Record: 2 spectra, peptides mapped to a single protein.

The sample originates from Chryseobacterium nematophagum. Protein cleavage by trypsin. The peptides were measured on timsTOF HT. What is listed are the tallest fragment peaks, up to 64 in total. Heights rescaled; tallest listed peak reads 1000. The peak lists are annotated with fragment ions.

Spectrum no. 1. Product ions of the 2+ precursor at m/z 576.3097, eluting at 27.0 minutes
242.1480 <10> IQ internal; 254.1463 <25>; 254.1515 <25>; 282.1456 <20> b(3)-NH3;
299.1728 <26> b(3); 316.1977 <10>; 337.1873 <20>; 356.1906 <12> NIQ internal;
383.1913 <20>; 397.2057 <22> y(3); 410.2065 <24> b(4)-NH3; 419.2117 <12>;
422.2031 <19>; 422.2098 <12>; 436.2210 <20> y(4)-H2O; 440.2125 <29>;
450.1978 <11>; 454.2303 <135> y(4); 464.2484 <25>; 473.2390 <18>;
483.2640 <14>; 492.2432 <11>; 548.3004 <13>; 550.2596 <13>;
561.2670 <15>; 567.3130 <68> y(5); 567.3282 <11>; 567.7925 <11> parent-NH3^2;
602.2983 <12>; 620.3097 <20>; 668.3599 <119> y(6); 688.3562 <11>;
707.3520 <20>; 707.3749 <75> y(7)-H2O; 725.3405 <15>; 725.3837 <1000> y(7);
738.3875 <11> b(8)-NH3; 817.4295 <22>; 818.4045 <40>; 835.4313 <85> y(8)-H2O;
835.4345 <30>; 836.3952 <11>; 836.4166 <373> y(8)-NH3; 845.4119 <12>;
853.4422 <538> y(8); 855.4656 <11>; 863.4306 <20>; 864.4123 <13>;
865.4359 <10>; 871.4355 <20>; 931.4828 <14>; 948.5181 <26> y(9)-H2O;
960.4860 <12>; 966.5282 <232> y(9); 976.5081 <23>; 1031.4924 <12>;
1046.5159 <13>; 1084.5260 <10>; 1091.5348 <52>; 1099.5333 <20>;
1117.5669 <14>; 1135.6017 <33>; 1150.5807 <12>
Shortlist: {"ANIQGTLGYSK": 0.99}

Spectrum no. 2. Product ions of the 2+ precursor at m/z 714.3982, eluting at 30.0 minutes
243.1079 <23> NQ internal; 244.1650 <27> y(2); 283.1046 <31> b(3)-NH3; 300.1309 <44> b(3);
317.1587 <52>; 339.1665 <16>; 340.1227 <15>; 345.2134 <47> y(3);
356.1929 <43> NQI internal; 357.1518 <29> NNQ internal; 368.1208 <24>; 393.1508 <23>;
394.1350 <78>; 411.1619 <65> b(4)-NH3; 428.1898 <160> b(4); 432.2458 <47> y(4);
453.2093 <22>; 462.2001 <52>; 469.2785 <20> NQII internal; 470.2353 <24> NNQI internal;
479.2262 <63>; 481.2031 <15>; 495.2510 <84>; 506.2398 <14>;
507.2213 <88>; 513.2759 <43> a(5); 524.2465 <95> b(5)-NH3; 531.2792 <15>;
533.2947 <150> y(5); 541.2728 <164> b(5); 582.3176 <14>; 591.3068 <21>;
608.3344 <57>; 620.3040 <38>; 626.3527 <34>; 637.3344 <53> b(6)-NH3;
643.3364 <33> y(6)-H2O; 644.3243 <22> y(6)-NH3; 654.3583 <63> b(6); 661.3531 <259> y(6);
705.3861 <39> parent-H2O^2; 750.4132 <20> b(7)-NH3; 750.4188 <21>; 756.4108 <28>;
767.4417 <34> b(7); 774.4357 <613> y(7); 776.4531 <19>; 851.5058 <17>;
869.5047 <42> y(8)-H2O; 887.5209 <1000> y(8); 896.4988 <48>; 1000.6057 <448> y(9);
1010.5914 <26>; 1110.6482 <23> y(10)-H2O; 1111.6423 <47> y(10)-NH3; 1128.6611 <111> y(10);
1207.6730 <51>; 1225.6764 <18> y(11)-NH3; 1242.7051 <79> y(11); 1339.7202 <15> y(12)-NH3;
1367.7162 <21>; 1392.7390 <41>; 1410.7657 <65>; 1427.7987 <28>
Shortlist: {"ANNQIILQTSTPK": 0.99}

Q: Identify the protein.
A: DUF4403 family protein (D1632_02545, A0A3M7LI18).

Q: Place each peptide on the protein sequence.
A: ANNQIILQTSTPK (127-139), ANIQGTLGYSK (264-274).

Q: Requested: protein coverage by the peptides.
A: 24 of 443 residues (5%).